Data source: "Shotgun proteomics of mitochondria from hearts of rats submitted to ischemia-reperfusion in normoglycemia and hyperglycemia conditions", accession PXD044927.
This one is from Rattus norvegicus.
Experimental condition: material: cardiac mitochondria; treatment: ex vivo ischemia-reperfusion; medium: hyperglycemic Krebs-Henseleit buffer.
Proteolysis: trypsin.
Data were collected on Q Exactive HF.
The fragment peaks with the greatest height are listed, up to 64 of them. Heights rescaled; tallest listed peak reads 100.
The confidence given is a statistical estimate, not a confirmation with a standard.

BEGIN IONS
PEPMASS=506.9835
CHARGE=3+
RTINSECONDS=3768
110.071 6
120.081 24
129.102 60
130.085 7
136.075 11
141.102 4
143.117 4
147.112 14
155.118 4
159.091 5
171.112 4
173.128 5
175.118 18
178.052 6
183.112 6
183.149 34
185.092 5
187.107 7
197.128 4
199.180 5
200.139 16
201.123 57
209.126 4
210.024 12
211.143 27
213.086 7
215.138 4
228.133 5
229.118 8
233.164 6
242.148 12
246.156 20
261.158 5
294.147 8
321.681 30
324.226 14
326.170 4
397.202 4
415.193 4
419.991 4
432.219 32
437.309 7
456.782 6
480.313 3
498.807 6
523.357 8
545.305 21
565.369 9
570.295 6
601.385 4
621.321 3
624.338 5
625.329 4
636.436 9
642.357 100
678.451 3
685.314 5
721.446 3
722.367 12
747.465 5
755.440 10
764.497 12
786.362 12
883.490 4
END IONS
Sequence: AKPLILQLPIGEAR
Probability: 99%
Error: -0.4 ppm | Share of listed intensity explained: 44% | Bonds covered: 9 of 13 | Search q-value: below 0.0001 | Protein: Ribosome-releasing factor 2, mitochondrial (Gfm2, Q5BJP6) | Protein's organism: Rattus norvegicus | Observed mass: 1517.929 Da | Order not fixed by the main ion series: A1-K2, P3-I5, G11-E12
Peak annotations:
175.118: y1
183.112: b2-NH3
197.128: b4-NH3++
200.139: b2
246.156: y2
321.681: y6++
324.226: int(PLI)
415.193: y4-NH3
432.219: y4
437.309: int(PLIL)
523.357: b5
545.305: y5
565.369: int(PLILQ)
624.338: y6-H2O
625.329: y6-NH3
636.436: b6
642.357: y6
678.451: int(PLILQL)
747.465: b7-NH3
755.440: y7
764.497: b7
883.490: y8